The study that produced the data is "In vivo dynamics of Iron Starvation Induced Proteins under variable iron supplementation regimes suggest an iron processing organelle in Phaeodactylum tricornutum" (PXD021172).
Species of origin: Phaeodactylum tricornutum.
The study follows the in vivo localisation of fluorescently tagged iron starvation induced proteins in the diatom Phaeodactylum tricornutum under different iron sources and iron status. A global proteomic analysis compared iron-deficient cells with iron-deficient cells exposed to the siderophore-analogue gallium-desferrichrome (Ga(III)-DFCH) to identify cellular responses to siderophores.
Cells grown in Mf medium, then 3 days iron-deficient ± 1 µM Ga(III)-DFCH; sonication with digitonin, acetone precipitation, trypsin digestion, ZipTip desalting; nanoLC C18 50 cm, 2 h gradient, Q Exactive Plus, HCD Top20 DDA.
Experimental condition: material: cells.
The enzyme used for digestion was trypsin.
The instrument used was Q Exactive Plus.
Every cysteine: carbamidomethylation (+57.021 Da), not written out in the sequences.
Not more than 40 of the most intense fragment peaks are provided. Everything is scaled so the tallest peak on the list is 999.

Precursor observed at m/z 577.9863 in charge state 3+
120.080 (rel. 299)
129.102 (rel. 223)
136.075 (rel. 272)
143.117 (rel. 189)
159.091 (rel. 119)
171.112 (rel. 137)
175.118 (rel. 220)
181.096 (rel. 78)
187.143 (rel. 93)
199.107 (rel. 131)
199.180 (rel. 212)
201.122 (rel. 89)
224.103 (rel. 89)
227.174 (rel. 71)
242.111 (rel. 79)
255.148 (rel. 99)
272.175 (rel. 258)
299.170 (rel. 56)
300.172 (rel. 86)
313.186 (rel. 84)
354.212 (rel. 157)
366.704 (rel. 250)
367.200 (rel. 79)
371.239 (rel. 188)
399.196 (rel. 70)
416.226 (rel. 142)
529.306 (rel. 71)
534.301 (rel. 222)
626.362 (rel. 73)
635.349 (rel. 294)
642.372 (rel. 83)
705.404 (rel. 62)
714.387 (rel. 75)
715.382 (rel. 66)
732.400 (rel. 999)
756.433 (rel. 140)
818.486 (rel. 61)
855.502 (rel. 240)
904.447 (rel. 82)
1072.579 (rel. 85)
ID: LLGGAFTPSGVPTYPVR
Chance of being right: 0.90
Matched intensity: 65%
Backbone bonds with an ion: 7 of 16
Precursor neutral mass: 1730.937 Da
Residues whose order the peaks leave open: G3-T7, P8-V11, P15-V16
Annotated peaks: y1 = 175.12; y3 = 371.24; y4 = 534.30; y5 = 635.35; y6 = 732.40; y6++ = 366.70; y10 = 1072.58; b2 = 227.17; y3-NH3 = 354.21; y6-H2O = 714.39; a2 = 199.18; int. LG-CO = 143.12; int. LG = 171.11; int. TP-H2O = 181.10; int. TP = 199.11; int. PSG-H2O = 224.10; int. PSG = 242.11; int. LGGA = 299.17; imm(F) = 120.08; imm(Y) = 136.08